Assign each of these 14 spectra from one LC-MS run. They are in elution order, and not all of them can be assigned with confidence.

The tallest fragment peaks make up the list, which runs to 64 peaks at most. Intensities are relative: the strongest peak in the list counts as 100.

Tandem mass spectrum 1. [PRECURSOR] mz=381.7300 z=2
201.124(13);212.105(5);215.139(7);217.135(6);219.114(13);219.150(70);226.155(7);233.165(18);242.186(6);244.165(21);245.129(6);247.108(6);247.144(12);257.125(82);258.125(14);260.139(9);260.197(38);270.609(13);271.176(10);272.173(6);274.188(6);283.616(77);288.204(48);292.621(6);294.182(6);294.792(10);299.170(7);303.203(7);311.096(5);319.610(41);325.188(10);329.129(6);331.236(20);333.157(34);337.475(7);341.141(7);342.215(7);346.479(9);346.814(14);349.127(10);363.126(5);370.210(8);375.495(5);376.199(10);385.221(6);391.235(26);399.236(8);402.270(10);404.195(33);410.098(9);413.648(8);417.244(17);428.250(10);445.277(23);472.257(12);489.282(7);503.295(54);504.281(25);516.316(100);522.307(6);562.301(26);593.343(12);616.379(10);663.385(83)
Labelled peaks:
y(2): 260.197
y(3): 331.236
y(4): 445.277
y(5): 516.316
y(6): 663.385
b(2): 247.144
y(2)-18: 242.186
y(4)-17: 428.250
a(2): 219.150
internal ANA: 257.125
internal NAL: 299.170
internal FAN: 333.157
internal ANAL: 370.210
internal FANA: 404.195
ID: VFANALK
Reliability: fairly confident, 90%

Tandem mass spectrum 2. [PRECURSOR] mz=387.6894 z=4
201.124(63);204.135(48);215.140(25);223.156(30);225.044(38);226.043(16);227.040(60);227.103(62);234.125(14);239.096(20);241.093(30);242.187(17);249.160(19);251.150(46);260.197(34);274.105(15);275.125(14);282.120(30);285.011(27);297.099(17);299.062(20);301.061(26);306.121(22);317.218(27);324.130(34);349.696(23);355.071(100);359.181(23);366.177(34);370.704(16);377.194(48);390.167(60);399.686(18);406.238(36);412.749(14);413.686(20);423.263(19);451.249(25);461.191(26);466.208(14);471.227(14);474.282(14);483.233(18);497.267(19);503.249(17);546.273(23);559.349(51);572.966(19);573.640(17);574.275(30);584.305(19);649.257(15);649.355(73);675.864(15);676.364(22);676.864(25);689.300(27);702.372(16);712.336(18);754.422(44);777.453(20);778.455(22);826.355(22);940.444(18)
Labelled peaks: no assignments
ID: no confident match

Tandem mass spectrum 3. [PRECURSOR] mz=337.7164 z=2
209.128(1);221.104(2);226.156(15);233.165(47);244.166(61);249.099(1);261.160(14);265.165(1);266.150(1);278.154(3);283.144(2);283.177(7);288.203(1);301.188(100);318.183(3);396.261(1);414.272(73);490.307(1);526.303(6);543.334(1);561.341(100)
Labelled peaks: no assignments
ID: none found

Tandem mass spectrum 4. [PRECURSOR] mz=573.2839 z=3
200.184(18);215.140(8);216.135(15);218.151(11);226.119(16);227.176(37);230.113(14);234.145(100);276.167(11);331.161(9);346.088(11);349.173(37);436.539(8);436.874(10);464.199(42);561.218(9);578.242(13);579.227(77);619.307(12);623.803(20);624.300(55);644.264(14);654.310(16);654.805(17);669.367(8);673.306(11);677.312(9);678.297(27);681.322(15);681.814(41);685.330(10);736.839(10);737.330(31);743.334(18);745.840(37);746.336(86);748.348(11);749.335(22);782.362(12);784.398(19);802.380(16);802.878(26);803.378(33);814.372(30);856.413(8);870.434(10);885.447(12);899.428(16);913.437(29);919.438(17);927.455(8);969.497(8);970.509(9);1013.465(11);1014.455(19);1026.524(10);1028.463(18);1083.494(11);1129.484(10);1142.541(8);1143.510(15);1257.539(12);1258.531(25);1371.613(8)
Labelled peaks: no assignments
ID: no confident match

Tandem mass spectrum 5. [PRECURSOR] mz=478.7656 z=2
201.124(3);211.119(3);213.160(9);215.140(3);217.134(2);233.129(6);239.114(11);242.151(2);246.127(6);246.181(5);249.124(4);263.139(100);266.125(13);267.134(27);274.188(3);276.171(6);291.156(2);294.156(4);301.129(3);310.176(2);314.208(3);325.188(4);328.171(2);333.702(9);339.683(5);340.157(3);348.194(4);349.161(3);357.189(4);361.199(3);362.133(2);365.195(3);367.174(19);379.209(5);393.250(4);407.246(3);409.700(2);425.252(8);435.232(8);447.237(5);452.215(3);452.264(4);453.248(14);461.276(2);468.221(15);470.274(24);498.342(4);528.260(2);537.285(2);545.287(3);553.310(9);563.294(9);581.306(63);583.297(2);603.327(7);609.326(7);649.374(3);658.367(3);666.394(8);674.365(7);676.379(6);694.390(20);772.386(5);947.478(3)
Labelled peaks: no assignments
ID: unassigned

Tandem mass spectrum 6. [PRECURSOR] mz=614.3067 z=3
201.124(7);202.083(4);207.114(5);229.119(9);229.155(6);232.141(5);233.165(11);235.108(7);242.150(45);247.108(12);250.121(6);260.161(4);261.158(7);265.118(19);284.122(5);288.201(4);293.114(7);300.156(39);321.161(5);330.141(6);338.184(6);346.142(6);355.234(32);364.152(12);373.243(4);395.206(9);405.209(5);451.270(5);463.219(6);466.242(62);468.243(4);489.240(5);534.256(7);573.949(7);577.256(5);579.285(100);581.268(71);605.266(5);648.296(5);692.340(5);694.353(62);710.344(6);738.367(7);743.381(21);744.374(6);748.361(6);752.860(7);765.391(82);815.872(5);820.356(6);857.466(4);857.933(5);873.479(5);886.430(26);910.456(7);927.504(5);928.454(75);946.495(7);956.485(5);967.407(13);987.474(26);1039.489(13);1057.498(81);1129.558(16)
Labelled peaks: no assignments
ID: unidentified

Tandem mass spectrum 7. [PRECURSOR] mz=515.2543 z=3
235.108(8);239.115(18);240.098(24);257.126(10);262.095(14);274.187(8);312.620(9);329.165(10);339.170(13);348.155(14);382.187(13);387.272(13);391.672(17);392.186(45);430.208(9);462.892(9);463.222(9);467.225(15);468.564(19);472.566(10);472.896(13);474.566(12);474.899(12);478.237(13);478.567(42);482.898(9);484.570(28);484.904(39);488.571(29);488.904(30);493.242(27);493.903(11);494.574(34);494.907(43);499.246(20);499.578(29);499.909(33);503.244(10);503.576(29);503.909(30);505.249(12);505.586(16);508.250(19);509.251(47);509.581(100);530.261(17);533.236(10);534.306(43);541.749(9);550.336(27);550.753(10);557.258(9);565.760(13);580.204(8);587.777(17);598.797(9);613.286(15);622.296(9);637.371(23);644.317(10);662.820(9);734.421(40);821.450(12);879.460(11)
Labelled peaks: no assignments
ID: no reliable match

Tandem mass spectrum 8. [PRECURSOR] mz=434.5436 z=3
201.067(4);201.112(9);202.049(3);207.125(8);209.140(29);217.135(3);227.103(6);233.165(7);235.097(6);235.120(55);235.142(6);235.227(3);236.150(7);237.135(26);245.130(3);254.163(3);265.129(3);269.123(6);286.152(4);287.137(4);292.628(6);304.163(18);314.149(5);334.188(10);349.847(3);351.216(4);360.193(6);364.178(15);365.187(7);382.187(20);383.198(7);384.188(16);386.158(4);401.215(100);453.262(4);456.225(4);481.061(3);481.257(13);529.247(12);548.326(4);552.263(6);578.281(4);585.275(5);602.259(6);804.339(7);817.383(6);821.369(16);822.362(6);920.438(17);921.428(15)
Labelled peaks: no assignments
ID: unknown

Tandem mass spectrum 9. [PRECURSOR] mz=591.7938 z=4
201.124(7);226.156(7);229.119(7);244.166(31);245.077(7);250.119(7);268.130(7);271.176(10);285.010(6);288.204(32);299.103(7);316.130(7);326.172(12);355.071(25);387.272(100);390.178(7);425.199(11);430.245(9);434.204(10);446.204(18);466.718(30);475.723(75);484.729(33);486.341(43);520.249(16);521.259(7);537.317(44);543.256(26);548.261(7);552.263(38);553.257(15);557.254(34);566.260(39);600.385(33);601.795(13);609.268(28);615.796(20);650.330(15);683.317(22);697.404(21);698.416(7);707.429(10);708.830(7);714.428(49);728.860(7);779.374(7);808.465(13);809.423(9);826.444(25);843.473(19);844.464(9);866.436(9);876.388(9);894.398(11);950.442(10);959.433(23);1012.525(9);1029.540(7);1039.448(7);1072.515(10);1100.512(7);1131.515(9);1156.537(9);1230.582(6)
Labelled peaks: no assignments
ID: unassigned

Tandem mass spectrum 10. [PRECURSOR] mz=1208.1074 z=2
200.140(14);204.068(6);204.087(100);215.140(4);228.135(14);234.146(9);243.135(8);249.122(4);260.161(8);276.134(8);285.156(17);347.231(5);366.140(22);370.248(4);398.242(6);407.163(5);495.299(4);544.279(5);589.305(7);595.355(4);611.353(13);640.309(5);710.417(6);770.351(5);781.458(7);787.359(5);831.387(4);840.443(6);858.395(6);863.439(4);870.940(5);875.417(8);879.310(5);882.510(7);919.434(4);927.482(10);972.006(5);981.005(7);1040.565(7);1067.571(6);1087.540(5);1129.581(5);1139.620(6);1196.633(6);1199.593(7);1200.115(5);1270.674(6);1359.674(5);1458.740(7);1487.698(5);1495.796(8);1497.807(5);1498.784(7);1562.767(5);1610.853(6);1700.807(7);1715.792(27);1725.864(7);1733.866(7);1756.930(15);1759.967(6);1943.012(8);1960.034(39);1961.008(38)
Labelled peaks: no assignments
ID: no reliable match

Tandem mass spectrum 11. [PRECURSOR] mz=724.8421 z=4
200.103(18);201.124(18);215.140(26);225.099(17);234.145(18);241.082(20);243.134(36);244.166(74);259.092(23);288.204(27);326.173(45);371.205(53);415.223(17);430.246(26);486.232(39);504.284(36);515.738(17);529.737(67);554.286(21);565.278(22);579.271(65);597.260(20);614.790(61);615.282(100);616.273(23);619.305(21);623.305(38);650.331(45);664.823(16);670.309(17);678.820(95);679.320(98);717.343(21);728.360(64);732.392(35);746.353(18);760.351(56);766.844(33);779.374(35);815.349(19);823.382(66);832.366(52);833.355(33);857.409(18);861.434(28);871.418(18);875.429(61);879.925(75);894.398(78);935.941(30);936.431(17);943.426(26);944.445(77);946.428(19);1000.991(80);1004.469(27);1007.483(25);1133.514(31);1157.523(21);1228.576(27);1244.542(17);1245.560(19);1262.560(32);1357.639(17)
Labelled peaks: no assignments
ID: no confident match
Several fragments fit a peptide of similar m/z: NSQHLHDPEVAQYLEEEFIEDHSK, 4+, precursor 724.34. Ions: y(2) 234.145, y(3) 371.205, y(4) 486.232, b(6) 717.343, y(6) 728.360, b(7) 832.366, y(7) 875.429, y(8) 1004.469, y(9) 1133.514, b(11) 1228.576, y(10) 1262.560

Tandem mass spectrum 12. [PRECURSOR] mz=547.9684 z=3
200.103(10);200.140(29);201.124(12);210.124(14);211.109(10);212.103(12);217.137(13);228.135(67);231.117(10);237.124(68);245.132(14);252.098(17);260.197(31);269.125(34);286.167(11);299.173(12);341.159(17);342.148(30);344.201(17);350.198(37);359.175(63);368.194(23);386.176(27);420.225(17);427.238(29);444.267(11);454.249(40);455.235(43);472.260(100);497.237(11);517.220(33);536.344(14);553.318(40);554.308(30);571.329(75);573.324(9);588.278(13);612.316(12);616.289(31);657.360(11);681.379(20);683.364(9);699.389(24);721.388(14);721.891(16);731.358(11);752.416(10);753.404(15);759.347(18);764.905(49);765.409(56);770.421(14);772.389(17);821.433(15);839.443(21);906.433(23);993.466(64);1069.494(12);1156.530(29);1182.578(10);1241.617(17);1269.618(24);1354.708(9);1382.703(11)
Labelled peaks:
y(2): 260.197
y(4): 536.344
y(12)^2: 721.388
y(13)^2: 764.905
b(2): 201.124
b(11): 1269.618
b(12): 1382.703
a(11): 1241.617
a(12): 1354.708
y(12)^2 iso1: 721.891
y(13)^2 iso1: 765.409
ID: ISSTRGEFLDYLLK
Reliability: leaning, 65%
Alternative assignments: ISSTRGEFDLYLLK (doubtful, 10%)
The order of two neighbouring residues is in doubt.

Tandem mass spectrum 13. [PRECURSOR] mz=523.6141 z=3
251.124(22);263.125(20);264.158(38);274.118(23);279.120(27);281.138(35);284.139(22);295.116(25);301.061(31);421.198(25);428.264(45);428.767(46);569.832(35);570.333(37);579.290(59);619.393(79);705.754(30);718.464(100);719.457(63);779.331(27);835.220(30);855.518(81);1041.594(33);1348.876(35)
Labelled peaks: no assignments
ID: none found

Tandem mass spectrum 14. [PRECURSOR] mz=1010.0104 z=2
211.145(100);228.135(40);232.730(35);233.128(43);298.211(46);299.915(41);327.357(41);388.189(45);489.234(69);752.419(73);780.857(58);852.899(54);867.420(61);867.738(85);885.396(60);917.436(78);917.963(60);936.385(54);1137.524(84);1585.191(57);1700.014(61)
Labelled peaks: no assignments
ID: unassigned

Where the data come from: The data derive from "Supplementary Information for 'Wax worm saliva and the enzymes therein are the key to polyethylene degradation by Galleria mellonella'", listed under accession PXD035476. The sample is from Galleria mellonella. The study asks whether wax worm (Galleria mellonella larva) saliva and its enzymes oxidize and depolymerize polyethylene. Saliva proteins were profiled by shotgun proteomics, and fractions from size exclusion and ion exchange chromatography were analysed to narrow down candidate oxidases. Sample conditions: material: saliva; time: larva; medium: beeswax. Peptides were generated by digestion with trypsin. Instrument = Q Exactive HF.